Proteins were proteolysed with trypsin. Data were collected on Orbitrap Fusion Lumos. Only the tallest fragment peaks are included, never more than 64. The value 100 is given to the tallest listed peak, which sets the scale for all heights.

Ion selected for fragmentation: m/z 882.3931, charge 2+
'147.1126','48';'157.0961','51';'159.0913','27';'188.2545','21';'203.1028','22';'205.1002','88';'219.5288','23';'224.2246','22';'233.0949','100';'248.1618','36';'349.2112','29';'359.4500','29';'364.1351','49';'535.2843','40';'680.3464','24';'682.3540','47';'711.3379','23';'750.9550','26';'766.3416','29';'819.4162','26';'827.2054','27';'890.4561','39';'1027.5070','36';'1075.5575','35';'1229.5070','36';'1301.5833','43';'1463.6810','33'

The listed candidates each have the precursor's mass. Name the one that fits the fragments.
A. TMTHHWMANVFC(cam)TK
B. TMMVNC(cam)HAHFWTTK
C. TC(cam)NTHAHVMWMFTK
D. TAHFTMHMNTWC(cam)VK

Final answer: B, TMMVNC(cam)HAHFWTTK.

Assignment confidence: near certain
Peak identities: y(1) = 147.1126, y(2) = 248.1618, y(3) = 349.2112, y(4) = 535.2843, y(5) = 682.3540, y(6) = 819.4162, y(7) = 890.4561, y(8) = 1027.5070, y(10) = 1301.5833, y(12)++ = 766.3416, b(2) = 233.0949, b(3) = 364.1351, b(10) = 1229.5070, a(2) = 205.1002, TT internal = 203.1028, Imm-W = 159.0913